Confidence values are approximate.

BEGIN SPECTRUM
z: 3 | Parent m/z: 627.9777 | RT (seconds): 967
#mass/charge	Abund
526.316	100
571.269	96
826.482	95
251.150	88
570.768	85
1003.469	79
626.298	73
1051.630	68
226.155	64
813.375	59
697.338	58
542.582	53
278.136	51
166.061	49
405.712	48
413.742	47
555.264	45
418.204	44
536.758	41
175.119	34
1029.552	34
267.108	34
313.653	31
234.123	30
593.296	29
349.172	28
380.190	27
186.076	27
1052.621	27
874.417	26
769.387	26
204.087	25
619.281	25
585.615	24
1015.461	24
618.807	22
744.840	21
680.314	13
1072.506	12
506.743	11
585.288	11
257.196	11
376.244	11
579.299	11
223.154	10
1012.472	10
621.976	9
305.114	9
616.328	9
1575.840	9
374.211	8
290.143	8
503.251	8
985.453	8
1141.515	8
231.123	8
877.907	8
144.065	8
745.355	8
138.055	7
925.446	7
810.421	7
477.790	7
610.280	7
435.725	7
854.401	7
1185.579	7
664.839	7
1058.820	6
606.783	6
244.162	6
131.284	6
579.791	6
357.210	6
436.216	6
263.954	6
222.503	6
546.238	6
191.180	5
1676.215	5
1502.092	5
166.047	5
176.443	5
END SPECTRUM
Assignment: KKHEAFESDLAAHQDR, probability 99%
PTMs: none; Monoisotopic mass: 1880.9129 Da; Precursor mass error: -0.9 ppm; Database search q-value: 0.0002; Neutral mass: 1880.911 Da
Peaks accounted for: 175.119 (y1), 290.143 (y2), 418.204 (y3), 555.264 (y4), 278.136 (y4++), 626.298 (y5), 313.653 (y5++), 697.338 (y6), 349.172 (y6++), 810.421 (y7), 405.712 (y7++), 925.446 (y8), 1012.472 (y9), 506.743 (y9++), 1141.515 (y10), 571.269 (y10++), 680.314 (y12++), 744.840 (y13++), 813.375 (y14++), 542.582 (y14+++), 257.196 (b2), 435.725 (b7++), 1072.506 (b9), 536.758 (b9++), 1185.579 (b10), 593.296 (b10++), 854.401 (b15++), 376.244 (b3-H2O), 621.976 (precursor-H2O+++)

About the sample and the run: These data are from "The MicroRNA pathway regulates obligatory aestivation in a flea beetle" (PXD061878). Biological source: Psylliodes chrysocephalus. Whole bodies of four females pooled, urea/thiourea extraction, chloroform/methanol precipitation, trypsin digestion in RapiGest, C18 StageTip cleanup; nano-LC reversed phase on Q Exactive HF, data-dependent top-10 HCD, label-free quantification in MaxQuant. Experimental condition: material: whole body, adult females (pool of 4). Protease: trypsin. The spectra were recorded with HCD fragmentation.